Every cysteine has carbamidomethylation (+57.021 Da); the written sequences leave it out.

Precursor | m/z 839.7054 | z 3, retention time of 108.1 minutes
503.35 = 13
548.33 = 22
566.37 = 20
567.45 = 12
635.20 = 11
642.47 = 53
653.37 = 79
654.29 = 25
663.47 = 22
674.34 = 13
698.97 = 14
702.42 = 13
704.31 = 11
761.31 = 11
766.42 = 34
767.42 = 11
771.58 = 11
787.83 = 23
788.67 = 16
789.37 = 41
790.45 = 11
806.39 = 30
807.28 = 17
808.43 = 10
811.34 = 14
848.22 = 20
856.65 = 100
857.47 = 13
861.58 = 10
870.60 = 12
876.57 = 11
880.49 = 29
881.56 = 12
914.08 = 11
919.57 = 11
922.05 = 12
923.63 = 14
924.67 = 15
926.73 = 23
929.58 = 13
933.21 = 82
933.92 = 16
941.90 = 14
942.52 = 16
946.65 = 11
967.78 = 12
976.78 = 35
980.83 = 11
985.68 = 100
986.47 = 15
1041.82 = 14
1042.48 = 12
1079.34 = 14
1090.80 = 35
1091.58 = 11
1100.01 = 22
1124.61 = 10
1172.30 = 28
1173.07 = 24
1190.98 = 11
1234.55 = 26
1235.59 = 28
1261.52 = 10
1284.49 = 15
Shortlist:
1) DGFDISGNPW(diox)ICDQNLSDLYR: probable, 85%
Chemical formula: C108H157N29O39S | Share of listed intensity explained: 60% | Bonds covered: 12 of 20 | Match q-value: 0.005 | Source protein: Leucine-rich alpha-2-glycoprotein (LRG1, P02750) | Organism: Homo sapiens | Observed mass: 2516.094 Da | Residues the ladder does not order: D1-D4, G7-N8, P9-W10, C12-Q14, D18-L19
Identified fragments: 566.37 (y4); 653.37 (y5); 766.42 (y6); 880.49 (y7); 642.47 (y10 2+); 698.97 (y11 2+); 856.65 (y13 2+); 941.90 (y15 2+); 985.68 (y16 2+); 1042.48 (y17 2+); 806.39 (b8); 1234.55 (b11); 876.57 (b15 2+); 933.21 (b16 2+); 976.78 (b17 2+); 1090.80 (b19 2+); 1172.30 (b20 2+); 674.34 (b7-H2O); 789.37 (b8-NH3); 548.33 (b5 or y4-H2O); 654.29 (y5 M+1); 767.42 (y6 M+1); 790.45 (b8-NH3 M+1); 807.28 (b8 M+1); 881.56 (y7 M+1)

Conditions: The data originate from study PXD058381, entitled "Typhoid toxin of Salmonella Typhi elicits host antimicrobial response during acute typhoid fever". Taxon: Homo sapiens. The enzyme used for digestion was trypsin. Instrument: LTQ Orbitrap Elite, CID. Fragments were measured at unit resolution, so match them within 0.5 m/z.